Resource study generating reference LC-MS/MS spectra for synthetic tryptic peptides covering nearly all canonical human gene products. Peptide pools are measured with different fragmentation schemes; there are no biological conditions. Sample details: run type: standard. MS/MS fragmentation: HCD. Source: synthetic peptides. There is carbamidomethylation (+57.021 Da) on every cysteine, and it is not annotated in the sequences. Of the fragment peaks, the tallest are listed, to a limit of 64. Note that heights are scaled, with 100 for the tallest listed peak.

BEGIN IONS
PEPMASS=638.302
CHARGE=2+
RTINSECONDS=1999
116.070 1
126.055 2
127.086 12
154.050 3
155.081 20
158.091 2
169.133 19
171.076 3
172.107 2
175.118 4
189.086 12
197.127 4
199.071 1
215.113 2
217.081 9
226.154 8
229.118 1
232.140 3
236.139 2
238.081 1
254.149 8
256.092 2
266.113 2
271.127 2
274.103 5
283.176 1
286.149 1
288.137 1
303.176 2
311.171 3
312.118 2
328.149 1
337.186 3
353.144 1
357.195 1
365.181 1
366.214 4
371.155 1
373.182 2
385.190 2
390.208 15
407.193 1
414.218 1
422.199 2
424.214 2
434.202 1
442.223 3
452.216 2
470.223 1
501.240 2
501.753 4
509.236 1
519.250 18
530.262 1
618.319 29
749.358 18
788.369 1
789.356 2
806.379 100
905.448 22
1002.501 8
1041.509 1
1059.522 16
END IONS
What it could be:
1. SEGPVGMVESAGR, 99%
Modified residues: none
Theoretical neutral mass: 1274.5925 Da
Intensity explained: 88%
Cleavages seen: 11 of 12
Observed mass: 1274.589 Da
Residues whose order the peaks leave open: S1-E2
Peak assignments:
175.12 → y1+
232.14 → y2+
303.18 → y3+
390.21 → y4+
519.25 → y5+
618.32 → y6+
749.36 → y7+
806.38 → y8+
905.45 → y9+
1002.50 → y10+
501.75 → y10++
1059.52 → y11+
530.26 → y11++
217.08 → b2+
274.10 → b3+
371.16 → b4+
470.22 → b5+
158.09 → y1-NH3+
215.11 → y2-NH3+
286.15 → y3-NH3+
373.18 → y4-NH3+
501.24 → y5-H2O+
788.37 → y8-H2O+
789.36 → y8-NH3+
1041.51 → y11-H2O+
199.07 → b2-H2O+
256.09 → b3-H2O+
353.14 → b4-H2O+
452.22 → b5-H2O+
509.24 → b6-H2O+
189.09 → a2+
127.09 → GP-CO internal
155.08 → GP internal
169.13 → PV-CO internal
197.13 → PV internal
229.12 → VE internal
254.15 → GPV internal
288.14 → VGM internal
311.17 → GPVG internal
385.19 → PVGM internal